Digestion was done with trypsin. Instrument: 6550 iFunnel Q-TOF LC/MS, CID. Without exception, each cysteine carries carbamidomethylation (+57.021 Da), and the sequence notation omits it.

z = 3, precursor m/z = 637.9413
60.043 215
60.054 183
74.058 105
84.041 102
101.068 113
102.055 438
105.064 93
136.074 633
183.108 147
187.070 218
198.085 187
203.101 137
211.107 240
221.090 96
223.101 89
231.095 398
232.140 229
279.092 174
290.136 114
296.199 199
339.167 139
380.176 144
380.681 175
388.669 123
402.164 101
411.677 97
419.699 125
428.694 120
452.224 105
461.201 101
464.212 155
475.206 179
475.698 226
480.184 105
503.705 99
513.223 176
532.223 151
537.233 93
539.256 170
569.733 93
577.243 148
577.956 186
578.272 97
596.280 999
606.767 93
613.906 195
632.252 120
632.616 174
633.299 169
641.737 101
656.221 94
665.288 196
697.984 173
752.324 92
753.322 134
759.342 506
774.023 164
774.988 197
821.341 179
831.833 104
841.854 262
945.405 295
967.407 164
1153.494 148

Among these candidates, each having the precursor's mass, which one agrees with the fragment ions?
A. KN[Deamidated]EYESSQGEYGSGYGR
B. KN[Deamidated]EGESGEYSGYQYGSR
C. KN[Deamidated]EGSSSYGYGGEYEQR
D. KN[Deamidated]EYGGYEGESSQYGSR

Answer: A (KN[Deamidated]EYESSQGEYGSGYGR). Ion matches (b and y): 12 for A, 0 for B, 0 for C and 0 for D.

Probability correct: 90%
Fragment matches:
232.140,y2+
452.224,y4+
539.256,y5+
596.280,y6+
759.342,y7+
380.176,y7++
945.405,y9+
537.233,y10++
665.288,b5+
752.324,b6+
967.407,b8+
577.243,b10++
578.272,y6-H2O+
821.341,b7-H2O+
475.206,b8-H2O++
475.698,b8-NH3++
503.705,b9-H2O++
831.833,b15-H2O++
632.252,parent-NH3+++
187.070,int GE
221.090,int YG
402.164,int SQGE
102.055,imm. E
136.074,imm. Y